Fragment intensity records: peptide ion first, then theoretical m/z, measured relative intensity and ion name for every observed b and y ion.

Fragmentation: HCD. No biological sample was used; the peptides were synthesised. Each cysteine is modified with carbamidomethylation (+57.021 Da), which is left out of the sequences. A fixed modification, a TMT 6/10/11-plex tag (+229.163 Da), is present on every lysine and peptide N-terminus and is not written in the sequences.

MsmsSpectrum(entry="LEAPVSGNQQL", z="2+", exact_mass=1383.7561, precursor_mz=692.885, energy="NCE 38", peakList=[(132.1019, 6, "y1"), (260.1605, 6, "y2"), (343.2543, 14, "b1"), (388.2191, 1, "y3"), (472.2969, 43, "b2"), (543.3340, 100, "b3"), (640.3867, 23, "b4"), (646.3155, 1, "y6"), (739.4551, 69, "b5"), (826.4872, 24, "b6"), (883.5087, 19, "b7"), (997.5516, 16, "b8"), (1125.6101, 6, "b9")])

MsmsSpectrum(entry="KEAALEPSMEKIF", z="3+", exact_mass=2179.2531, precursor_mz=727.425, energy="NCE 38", peakList=[(166.0863, 5, "y1"), (279.1703, 1, "y2"), (294.2177, 8, "b1(2+)"), (358.7390, 39, "b2(2+)"), (394.2575, 49, "b3(2+)"), (429.7761, 100, "b4(2+)"), (486.3181, 52, "b5(2+)"), (540.8017, 3, "y7(2+)"), (550.8394, 74, "b6(2+)"), (599.3658, 10, "b7(2+)"), (636.4282, 17, "y3"), (642.8818, 11, "b8(2+)"), (716.4707, 9, "b2"), (765.4708, 13, "y4"), (772.9233, 4, "b10(2+)"), (787.5078, 14, "b3"), (858.5449, 23, "b4"), (896.5113, 10, "y5"), (971.6290, 13, "b5"), (983.5433, 12, "y6"), (1080.5961, 34, "y7"), (1100.6716, 18, "b6"), (1209.6387, 4, "y8"), (1322.7228, 2, "y9")])

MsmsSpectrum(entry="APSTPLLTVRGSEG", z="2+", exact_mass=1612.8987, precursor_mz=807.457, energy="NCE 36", peakList=[(301.2073, 100, "b1"), (398.2601, 3, "b2"), (485.2921, 6, "b3"), (505.2365, 4, "y5"), (514.7904, 2, "y10(2+)"), (586.3398, 17, "b4"), (604.3049, 4, "y6"), (633.3926, 7, "b10(2+)"), (657.3566, 1, "y13(2+)"), (705.3526, 5, "y7"), (769.9406, 7, "b13(2+)"), (796.4766, 13, "b6"), (818.4366, 5, "y8"), (909.5607, 5, "b7"), (931.5208, 2, "y9"), (1010.6083, 4, "b8"), (1028.5735, 20, "y10"), (1109.6768, 1, "b9"), (1129.6212, 3, "y11"), (1216.6532, 4, "y12"), (1313.7059, 51, "y13")])

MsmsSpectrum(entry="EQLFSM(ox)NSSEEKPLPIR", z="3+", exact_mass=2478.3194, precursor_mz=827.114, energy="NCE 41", peakList=[(175.1190, 49, "y1"), (288.2030, 2, "y2"), (359.2128, 71, "b1"), (385.2558, 23, "y3"), (476.8289, 7, "y6(2+)"), (487.2714, 100, "b2"), (498.3398, 4, "y4"), (541.3502, 2, "y7(2+)"), (595.3926, 25, "y5"), (600.3555, 47, "b3"), (605.8715, 3, "y8(2+)"), (649.3875, 2, "y9(2+)"), (747.4238, 25, "b4"), (834.4559, 14, "b5"), (952.6505, 6, "y6"), (1081.6931, 3, "y7"), (1210.7357, 1, "y8"), (1297.7677, 2, "y9"), (1384.7998, 1, "y10")])

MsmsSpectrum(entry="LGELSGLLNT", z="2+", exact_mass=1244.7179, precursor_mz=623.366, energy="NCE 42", peakList=[(120.0655, 3, "y1"), (234.1084, 6, "y2"), (343.2543, 9, "b1"), (400.2757, 6, "b2"), (529.3184, 45, "b3"), (642.4024, 19, "b4"), (729.4344, 27, "b5"), (786.4559, 100, "b6"), (899.5400, 27, "b7"), (1012.6240, 2, "b8")])

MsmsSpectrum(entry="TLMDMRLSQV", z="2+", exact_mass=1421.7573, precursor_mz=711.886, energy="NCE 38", peakList=[(118.0863, 1, "y1"), (246.1448, 4, "y2"), (331.2179, 27, "b1"), (333.1768, 3, "y3"), (444.3019, 17, "b2"), (446.2609, 1, "y4"), (489.2591, 15, "b6(2+)"), (545.8011, 2, "b7(2+)"), (575.3424, 16, "b3"), (589.3172, 6, "b8(2+)"), (602.3621, 3, "y5"), (653.3464, 11, "b9(2+)"), (690.3694, 100, "b4"), (733.4025, 98, "y6"), (821.4099, 7, "b5"), (848.4294, 5, "y7"), (979.4700, 7, "y8"), (1092.5540, 11, "y9")])

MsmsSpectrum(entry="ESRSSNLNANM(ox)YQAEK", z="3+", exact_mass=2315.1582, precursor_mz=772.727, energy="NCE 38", peakList=[(301.6766, 5, "b3(2+)"), (359.2128, 15, "b1"), (376.2757, 93, "y1"), (445.7301, 23, "b6(2+)"), (446.2448, 15, "b2"), (502.2721, 8, "b7(2+)"), (505.3183, 52, "y2"), (559.2936, 97, "b8(2+)"), (576.3555, 87, "y3"), (594.8121, 30, "b9(2+)"), (602.3459, 16, "b3"), (651.8336, 100, "b10(2+)"), (704.4140, 41, "y4"), (725.3513, 8, "b11(2+)"), (867.4774, 23, "y5"), (890.4529, 13, "b6"), (1003.5370, 13, "b7"), (1117.5800, 21, "b8"), (1188.6171, 10, "b9"), (1302.6599, 16, "b10")])

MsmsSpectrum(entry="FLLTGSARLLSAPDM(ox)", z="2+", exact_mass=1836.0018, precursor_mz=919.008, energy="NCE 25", peakList=[(166.0532, 2, "y1"), (377.2386, 9, "b1"), (378.1329, 31, "y3"), (449.1701, 7, "y4"), (490.3227, 9, "b2"), (536.2021, 5, "y5"), (538.3267, 1, "b8(2+)"), (603.4067, 12, "b3"), (649.2861, 1, "y6"), (651.4108, 4, "b10(2+)"), (694.9268, 3, "b11(2+)"), (704.4544, 7, "b4"), (730.4454, 19, "b12(2+)"), (761.4759, 1, "b5"), (762.3702, 1, "y7"), (778.9717, 3, "b13(2+)"), (836.4852, 100, "b14(2+)"), (1133.5619, 5, "y11"), (1234.6096, 5, "y12"), (1301.8143, 3, "b10"), (1388.8463, 2, "b11"), (1459.8834, 10, "b12"), (1460.7777, 2, "y14")])

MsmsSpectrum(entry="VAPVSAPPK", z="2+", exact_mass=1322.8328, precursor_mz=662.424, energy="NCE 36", peakList=[(329.2386, 52, "b1"), (376.2757, 29, "y1"), (400.2757, 60, "b2"), (414.2631, 2, "y6(2+)"), (462.7894, 2, "y7(2+)"), (473.3285, 14, "y2"), (497.3285, 3, "b3"), (570.3813, 100, "y3"), (596.3969, 10, "b4"), (641.4184, 14, "y4"), (683.4290, 17, "b5"), (728.4504, 15, "y5"), (754.4661, 27, "b6"), (827.5188, 3, "y6"), (851.5188, 1, "b7"), (924.5716, 38, "y7"), (995.6087, 16, "y8")])

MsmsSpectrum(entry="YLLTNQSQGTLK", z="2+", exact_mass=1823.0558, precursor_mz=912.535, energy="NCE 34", peakList=[(376.2757, 78, "y1"), (393.2336, 89, "b1"), (489.3598, 32, "y2"), (506.3176, 100, "b2"), (590.4075, 13, "y3"), (619.4017, 69, "b3"), (647.4290, 45, "y4"), (720.4493, 36, "b4"), (775.4875, 23, "y5"), (834.4922, 25, "b5"), (862.5195, 48, "y6"), (962.5508, 25, "b6"), (990.5781, 17, "y7"), (1049.5829, 12, "b7"), (1104.6211, 28, "y8"), (1177.6415, 11, "b8"), (1205.6687, 43, "y9"), (1234.6630, 6, "b9"), (1318.7528, 27, "y10"), (1335.7106, 10, "b10"), (1431.8369, 18, "y11"), (1448.7947, 6, "b11")])